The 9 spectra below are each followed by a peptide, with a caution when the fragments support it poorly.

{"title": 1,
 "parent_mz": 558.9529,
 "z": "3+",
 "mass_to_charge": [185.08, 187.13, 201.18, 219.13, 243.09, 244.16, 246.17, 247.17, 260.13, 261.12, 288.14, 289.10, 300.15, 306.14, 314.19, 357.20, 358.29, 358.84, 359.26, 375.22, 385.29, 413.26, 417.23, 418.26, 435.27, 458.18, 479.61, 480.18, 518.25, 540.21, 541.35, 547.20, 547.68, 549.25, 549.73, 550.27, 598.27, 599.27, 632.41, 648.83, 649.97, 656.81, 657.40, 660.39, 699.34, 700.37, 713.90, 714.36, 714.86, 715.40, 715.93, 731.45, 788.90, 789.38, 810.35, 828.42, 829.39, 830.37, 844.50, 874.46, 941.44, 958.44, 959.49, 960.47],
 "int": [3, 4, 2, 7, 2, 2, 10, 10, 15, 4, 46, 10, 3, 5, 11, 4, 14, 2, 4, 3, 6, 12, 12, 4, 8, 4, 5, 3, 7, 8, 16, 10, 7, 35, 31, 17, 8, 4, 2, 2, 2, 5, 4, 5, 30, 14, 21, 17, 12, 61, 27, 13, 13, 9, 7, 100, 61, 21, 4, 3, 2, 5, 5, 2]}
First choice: VPTDDWDEVEKIVK at M+2
P(correct): 95%
Species: Saccharomyces cerevisiae
Interpreted peaks: 246.17 is y(2) | 413.26 is b(4) | 714.36 is b(6) or b(12)^2+ | 715.40 is y(6) | 844.50 is y(7) | 958.44 is b(8) | 959.49 is y(8) | 960.47 is y(8) 13C

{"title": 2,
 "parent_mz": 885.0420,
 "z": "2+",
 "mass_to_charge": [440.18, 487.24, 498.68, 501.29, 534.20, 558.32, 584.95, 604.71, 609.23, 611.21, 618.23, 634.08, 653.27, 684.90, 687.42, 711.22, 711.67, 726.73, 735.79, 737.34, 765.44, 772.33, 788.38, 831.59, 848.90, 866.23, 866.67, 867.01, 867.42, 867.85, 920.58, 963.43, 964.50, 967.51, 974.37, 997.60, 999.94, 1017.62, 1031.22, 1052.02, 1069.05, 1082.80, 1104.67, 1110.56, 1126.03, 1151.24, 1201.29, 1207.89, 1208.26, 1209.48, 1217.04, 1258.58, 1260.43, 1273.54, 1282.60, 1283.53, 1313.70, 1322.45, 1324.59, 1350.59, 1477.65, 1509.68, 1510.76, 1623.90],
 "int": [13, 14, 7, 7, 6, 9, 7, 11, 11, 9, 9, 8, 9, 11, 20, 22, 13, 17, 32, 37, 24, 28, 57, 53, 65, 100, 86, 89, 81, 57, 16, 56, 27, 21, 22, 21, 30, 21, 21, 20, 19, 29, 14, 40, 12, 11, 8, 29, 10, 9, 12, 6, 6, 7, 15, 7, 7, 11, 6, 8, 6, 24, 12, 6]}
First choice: ALLVVLVSSVTEANIIK
P(correct): 75%
Interpreted peaks: 487.24 is y(4) | 558.32 is y(5) | 609.23 is b(6) | 687.42 is y(6) | 788.38 is y(7) | 963.43 is b(10)-H2O | 964.50 is b(10)-H2O 13C | 974.37 is y(9) | 1082.80 is b(11) | 1273.54 is y(12) | 1282.60 is b(13) | 1283.53 is b(13) 13C | 1509.68 is b(15) | 1510.76 is b(15) 13C

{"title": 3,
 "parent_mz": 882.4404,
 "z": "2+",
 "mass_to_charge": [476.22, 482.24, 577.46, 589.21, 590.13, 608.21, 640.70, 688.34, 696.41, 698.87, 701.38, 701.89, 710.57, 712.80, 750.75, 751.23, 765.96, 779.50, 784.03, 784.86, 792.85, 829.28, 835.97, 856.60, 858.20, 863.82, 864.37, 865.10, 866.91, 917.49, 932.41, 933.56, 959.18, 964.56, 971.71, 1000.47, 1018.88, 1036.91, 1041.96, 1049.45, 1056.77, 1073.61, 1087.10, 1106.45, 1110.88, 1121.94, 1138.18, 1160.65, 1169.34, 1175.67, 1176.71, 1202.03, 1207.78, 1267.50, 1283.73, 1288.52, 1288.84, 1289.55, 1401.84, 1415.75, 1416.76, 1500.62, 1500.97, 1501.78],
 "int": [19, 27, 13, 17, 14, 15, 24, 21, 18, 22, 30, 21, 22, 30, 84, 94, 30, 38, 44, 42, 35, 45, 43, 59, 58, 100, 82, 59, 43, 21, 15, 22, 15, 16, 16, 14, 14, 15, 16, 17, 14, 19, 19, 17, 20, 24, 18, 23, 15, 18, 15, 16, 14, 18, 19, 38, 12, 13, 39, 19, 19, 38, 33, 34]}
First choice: DAGLSTSDISEVLLVGGM
P(correct): 60%
Interpreted peaks: 476.22 is y(5) | 589.21 is y(6) | 688.34 is y(7) | 1175.67 is b(12) | 1176.71 is b(12) 13C | 1288.52 is b(13) | 1401.84 is b(14) | 1500.62 is b(15)

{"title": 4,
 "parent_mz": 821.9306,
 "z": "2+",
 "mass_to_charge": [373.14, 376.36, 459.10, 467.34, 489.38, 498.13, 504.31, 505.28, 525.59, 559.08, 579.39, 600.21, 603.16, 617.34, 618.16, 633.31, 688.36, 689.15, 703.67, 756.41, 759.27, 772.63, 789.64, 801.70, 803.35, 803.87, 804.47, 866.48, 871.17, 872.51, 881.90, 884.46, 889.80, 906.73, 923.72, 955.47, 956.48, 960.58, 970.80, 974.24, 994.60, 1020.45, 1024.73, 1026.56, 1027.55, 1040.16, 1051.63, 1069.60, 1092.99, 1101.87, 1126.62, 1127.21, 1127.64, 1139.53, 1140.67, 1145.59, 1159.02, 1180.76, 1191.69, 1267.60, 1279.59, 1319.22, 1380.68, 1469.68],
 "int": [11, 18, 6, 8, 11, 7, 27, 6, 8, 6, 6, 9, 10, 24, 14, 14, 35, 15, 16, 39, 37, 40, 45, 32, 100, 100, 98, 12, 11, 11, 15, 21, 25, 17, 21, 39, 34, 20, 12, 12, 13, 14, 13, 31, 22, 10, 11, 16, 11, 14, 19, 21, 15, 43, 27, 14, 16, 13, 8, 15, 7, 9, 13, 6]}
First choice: IEAALSDALAALQIED
P(correct): 99%
Error: +0.3 ppm; Specificity: one end was not made by the enzyme
Interpreted peaks: 498.13 is b(5) | 504.31 is y(4) | 505.28 is y(4) 13C | 600.21 is y(5)-NH3 | 617.34 is y(5) | 688.36 is y(6) | 759.27 is y(7) | 866.48 is b(9)-H2O | 872.51 is y(8) | 884.46 is b(9) | 955.47 is b(10) | 1026.56 is b(11) | 1027.55 is b(11) 13C | 1139.53 is b(12) | 1140.67 is b(12) 13C | 1145.59 is y(11) | 1267.60 is b(13) | 1380.68 is b(14)

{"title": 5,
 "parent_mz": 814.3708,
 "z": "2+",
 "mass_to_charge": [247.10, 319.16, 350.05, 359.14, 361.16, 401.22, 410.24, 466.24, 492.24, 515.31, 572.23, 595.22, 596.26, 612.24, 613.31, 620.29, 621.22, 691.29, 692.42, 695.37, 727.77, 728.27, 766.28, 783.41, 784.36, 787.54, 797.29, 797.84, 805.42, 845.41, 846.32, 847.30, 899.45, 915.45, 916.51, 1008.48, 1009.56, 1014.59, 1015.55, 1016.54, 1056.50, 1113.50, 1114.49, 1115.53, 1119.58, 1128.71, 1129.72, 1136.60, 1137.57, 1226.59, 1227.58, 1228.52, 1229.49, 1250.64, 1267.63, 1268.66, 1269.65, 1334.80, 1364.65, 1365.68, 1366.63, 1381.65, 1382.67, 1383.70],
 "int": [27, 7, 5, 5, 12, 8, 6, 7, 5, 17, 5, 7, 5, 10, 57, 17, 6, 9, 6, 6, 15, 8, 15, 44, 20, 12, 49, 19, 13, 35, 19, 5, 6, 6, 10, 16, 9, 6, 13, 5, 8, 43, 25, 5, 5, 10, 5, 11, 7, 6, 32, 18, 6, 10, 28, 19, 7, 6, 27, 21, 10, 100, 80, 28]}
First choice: GVPFNGPNPQQMNPM
P(correct): 99%
Error: -0.8 ppm; Species: Saccharomyces cerevisiae; Specificity: one end was not made by the enzyme
Interpreted peaks: 247.10 is y(2) | 361.16 is y(3) | 401.22 is b(4) | 492.24 is y(4) | 515.31 is b(5) | 572.23 is b(6) | 620.29 is y(5) | 621.22 is y(5) 13C | 766.28 is b(8)-NH3 | 783.41 is b(8) | 784.36 is b(8) 13C | 805.42 is parent-H2O^2+ | 845.41 is y(7) | 846.32 is y(7) 13C | 1008.48 is b(10) | 1009.56 is b(10) 13C | 1056.50 is y(9) | 1113.50 is y(10) | 1114.49 is y(10) 13C | 1119.58 is b(11)-NH3 | 1136.60 is b(11) | 1137.57 is b(11) 13C | 1227.58 is y(11) | 1228.52 is y(11) 13C | 1250.64 is b(12)-NH3 | 1267.63 is b(12) | 1268.66 is b(12) 13C | 1364.65 is b(13)-NH3 | 1365.68 is b(13)-NH3 13C | 1381.65 is b(13) | 1382.67 is b(13) 13C

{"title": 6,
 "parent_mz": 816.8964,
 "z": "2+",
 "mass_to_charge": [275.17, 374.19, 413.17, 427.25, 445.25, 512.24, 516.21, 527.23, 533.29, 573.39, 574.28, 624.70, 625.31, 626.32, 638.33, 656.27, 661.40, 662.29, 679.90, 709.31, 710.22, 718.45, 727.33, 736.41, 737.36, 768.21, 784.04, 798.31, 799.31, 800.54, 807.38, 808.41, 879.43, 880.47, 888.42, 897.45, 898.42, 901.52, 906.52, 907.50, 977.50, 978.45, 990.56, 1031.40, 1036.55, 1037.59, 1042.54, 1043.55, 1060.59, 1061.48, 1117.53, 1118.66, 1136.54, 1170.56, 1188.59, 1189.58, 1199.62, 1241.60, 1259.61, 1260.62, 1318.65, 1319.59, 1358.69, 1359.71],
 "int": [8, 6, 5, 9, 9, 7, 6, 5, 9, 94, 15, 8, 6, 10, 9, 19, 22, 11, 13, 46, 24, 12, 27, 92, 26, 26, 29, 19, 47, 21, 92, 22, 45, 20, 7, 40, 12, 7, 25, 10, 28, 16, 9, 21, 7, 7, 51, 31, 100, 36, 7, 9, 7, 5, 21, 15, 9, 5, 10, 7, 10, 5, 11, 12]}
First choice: SINPDEAVAYGAAVQGA
P(correct): 99%
Error: -0.5 ppm; Specificity: one end was not made by the enzyme
Interpreted peaks: 275.17 is y(3) | 374.19 is y(4) | 427.25 is y(5)-H2O | 445.25 is y(5) | 516.21 is y(6) | 527.23 is b(5) | 573.39 is y(7) | 574.28 is y(7) 13C | 638.33 is b(6)-H2O | 656.27 is b(6) | 709.31 is b(7)-H2O | 710.22 is b(7)-H2O 13C | 727.33 is b(7) | 736.41 is y(8) | 737.36 is y(8) 13C | 807.38 is y(9) | 879.43 is b(9)-H2O | 888.42 is y(10)-H2O | 897.45 is b(9) | 898.42 is b(9) 13C | 906.52 is y(10) | 907.50 is y(10) 13C | 977.50 is y(11) | 978.45 is y(11) 13C | 1042.54 is b(10)-H2O | 1043.55 is b(10)-H2O 13C | 1060.59 is b(10) | 1061.48 is b(10) 13C | 1117.53 is b(11) | 1170.56 is b(12)-H2O | 1188.59 is b(12) | 1189.58 is b(12) 13C | 1241.60 is b(13)-H2O | 1259.61 is b(13) | 1260.62 is b(13) 13C | 1318.65 is y(14) | 1319.59 is y(14) 13C | 1358.69 is b(14)

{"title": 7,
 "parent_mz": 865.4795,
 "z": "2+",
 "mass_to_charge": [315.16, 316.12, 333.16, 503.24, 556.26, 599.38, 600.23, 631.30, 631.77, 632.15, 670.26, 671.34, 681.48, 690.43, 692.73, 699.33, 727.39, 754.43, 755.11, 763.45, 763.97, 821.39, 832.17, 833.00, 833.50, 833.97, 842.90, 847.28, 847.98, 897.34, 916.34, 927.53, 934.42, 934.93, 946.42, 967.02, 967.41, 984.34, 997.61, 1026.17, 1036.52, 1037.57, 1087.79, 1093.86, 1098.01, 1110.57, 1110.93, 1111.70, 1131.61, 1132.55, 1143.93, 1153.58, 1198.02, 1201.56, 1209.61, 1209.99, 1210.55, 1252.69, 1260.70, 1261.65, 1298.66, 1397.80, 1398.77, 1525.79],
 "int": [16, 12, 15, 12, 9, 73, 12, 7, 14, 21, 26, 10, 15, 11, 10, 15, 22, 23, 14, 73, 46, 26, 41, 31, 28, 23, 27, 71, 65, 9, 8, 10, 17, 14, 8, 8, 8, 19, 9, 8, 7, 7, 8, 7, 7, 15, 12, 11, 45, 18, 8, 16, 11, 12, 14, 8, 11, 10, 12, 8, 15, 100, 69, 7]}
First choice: KPFLLPATELSTVQW
P(correct): 99%
Error: -0.4 ppm; Species: Saccharomyces cerevisiae; Specificity: one end was not made by the enzyme
Interpreted peaks: 315.16 is y(2)-H2O | 333.16 is y(2) | 599.38 is b(5) | 600.23 is b(5) 13C | 763.45 is b(14)^2+ | 946.42 is y(8)-NH3 | 997.61 is b(9) | 1093.86 is b(10)-NH3 | 1110.57 is b(10) | 1131.61 is y(10) | 1132.55 is y(10) 13C | 1298.66 is b(12) | 1397.80 is b(13) | 1398.77 is b(13) 13C | 1525.79 is b(14)

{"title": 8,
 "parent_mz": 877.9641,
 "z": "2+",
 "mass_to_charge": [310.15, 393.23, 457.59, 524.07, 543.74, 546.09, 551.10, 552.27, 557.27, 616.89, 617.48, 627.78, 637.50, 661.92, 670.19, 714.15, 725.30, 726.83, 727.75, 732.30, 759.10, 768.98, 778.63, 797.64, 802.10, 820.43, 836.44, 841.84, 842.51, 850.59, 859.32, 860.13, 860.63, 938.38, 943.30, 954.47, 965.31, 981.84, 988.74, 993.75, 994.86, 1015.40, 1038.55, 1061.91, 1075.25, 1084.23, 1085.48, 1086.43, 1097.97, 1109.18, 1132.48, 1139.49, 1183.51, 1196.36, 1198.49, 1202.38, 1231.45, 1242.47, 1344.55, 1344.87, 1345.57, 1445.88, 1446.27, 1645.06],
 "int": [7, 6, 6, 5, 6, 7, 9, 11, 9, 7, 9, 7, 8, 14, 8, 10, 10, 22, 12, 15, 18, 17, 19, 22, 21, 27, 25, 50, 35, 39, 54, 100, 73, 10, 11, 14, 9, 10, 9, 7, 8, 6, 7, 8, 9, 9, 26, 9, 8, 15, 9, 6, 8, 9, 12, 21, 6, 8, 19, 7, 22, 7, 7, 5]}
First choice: DLTNLLFETALLTSGF
P(correct): 60%
Interpreted peaks: 310.15 is y(3) | 393.23 is y(4)-H2O | 524.07 is y(5) | 557.27 is b(5) | 670.19 is b(6) | 938.38 is y(9) | 1085.48 is y(10) | 1086.43 is y(10) 13C | 1198.49 is y(11) | 1231.45 is b(11) | 1344.55 is b(12) | 1445.88 is b(13)

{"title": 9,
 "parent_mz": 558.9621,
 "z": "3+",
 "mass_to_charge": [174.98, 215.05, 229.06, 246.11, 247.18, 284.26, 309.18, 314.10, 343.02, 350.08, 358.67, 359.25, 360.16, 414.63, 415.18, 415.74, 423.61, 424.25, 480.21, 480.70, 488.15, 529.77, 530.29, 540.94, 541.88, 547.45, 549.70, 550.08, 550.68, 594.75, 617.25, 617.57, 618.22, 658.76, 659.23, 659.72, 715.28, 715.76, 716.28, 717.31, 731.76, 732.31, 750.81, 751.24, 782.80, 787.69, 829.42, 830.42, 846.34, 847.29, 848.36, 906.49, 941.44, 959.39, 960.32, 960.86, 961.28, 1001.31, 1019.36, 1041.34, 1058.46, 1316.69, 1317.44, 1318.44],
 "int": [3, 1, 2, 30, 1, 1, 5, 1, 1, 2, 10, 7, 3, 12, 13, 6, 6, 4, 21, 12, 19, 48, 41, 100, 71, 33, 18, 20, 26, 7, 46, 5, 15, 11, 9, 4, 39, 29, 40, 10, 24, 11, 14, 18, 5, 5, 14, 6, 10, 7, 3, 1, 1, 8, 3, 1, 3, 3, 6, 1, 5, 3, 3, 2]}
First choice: MATDVVGTALVEELAR
P(correct): 99%
Error: -0.8 ppm; Species: Saccharomyces cerevisiae; Specificity: one end was not made by the enzyme
Interpreted peaks: 229.06 is y(2)-NH3 | 246.11 is y(2) | 358.67 is y(6)^2+ | 359.25 is y(3) | 414.63 is b(9)-H2O^2+ | 423.61 is b(9)^2+ | 480.21 is b(10)^2+ | 488.15 is y(4) | 529.77 is y(10)^2+ or b(11)^2+ | 594.75 is b(12)^2+ | 617.25 is y(5) or b(6) | 658.76 is b(13)^2+ | 715.28 is b(14)^2+ | 716.28 is y(6) | 717.31 is y(6) 13C | 751.24 is b(15)^2+ | 829.42 is y(7) | 830.42 is y(7) 13C | 846.34 is b(9) | 959.39 is b(10) | 960.32 is b(10) 13C | 1316.69 is b(13)

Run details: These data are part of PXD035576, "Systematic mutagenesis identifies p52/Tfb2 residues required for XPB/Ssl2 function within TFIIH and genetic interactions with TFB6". Sample source (organism): Saccharomyces cerevisiae. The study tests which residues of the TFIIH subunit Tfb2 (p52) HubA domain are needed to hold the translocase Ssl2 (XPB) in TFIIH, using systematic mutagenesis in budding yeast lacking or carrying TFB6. The sample was digested using trypsin. Mass spectrometer: Orbitrap Eclipse. Expect fragment mass errors of up to 0.5 m/z.